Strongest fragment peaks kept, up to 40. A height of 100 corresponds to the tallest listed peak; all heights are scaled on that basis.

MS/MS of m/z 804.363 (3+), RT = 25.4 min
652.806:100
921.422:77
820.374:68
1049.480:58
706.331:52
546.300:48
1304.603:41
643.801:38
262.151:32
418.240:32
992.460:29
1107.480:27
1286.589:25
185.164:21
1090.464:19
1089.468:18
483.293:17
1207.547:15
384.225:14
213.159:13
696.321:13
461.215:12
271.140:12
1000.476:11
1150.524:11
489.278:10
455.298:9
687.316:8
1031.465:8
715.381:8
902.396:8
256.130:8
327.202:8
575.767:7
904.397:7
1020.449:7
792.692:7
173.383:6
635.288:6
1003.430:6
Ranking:
* LVNGVM[Oxidation]TC[Carbamidomethyl]ESPGTGATNC[Carbamidomethyl]GAGVSR (confidence 99%)
Modifications: oxidation on M6, carbamidomethylation on C8 and carbamidomethylation on C18
Calculated monoisotopic mass: 2410.0675 Da
Matched intensity: 95%
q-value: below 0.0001
Protein match: Periplasmic oligopeptide-binding protein (oppA, A0A0D8FXN5)
Location: 436-459
Organism: Ferrimicrobium acidiphilum
Peak assignments:
652.806:100 y14^2
921.422:77 y9
820.374:68 y8
1049.480:58 y11
706.331:52 y7
546.300:48 y6
1304.603:41 y14
643.801:38 y14-H2O^2
262.151:32 y2
418.240:32 y4
992.460:29 y10
1107.480:27 b10
1286.589:25 y14-H2O
185.164:21 a2
1090.464:19 b10-NH3
1089.468:18 b10-H2O
483.293:17 b5
1207.547:15 y13
384.225:14 b4
213.159:13 b2
696.321:13 y15^2
461.215:12 y9^2
271.140:12 internal VNG
1000.476:11 unknown
1150.524:11 y12
489.278:10 y5
455.298:9 a5
687.316:8 y15-H2O^2
1031.465:8 y11-H2O
715.381:8 unknown
902.396:8 unknown
256.130:8 internal PGT
327.202:8 b3
575.767:7 y12^2
904.397:7 y9-NH3
1020.449:7 b9
792.692:7 unknown
173.383:6 unknown
635.288:6 unknown
1003.430:6 b9-NH3

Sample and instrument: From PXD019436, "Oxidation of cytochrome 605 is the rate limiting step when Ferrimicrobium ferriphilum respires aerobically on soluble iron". In terms of species, the sample is from Ferrimicrobium acidiphilum DSM 19497. Conditions of this sample: strain: DSM 19497; material: cells. The protein sample was treated with trypsin for digestion. Fragmentation: HCD; instrument: Orbitrap Fusion.